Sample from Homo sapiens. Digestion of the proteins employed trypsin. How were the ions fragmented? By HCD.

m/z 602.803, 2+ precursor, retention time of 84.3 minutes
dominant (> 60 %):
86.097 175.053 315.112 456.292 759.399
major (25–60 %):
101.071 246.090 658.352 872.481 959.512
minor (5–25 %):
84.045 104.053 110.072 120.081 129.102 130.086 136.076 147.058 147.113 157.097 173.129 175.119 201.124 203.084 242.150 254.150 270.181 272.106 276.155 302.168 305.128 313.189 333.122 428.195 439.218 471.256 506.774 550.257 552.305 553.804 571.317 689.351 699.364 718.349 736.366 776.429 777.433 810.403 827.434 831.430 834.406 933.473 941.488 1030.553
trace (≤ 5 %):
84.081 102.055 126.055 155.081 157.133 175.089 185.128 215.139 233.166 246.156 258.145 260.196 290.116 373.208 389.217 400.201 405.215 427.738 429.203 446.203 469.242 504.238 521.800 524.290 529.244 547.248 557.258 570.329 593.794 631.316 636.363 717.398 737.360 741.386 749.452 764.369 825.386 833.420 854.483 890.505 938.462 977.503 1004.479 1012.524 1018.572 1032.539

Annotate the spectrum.
86.097 (imm. L/I), 104.053 (imm. M), 147.058 (a1+), 157.133 (LA-CO internal), 173.129 (SL-CO internal), 175.053 (b1+), 175.119 (y1+), 185.128 (LA internal), 201.124 (SL internal), 215.139 (LT internal), 246.090 (b2+), 246.156 (y2+), 302.168 (SLT internal), 305.128 (a3+), 315.112 (b3-H2O+), 333.122 (b3+), 373.208 (ASLT internal), 427.738 (y8-H2O++), 428.195 (b4-H2O+), 446.203 (b4+), 456.292 (y4+), 471.256 (y9-H2O++), 506.774 (y10-H2O++), 529.244 (b5-H2O+), 547.248 (b5+), 571.317 (y5+), 593.794 (p-H2O++), 658.352 (y6+), 741.386 (y7-H2O+), 759.399 (y7+), 872.481 (y8+), 959.512 (y9+), 1030.553 (y10+)

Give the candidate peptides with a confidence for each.
(carb)-MASLTSDPLAR
Est. probability: 99%

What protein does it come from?
Arginine-glutamic acid dipeptide repeats protein (RERE, Q9P2R6), residues 1406 to 1416.

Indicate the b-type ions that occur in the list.
b1, b2, b3, b4 and b5.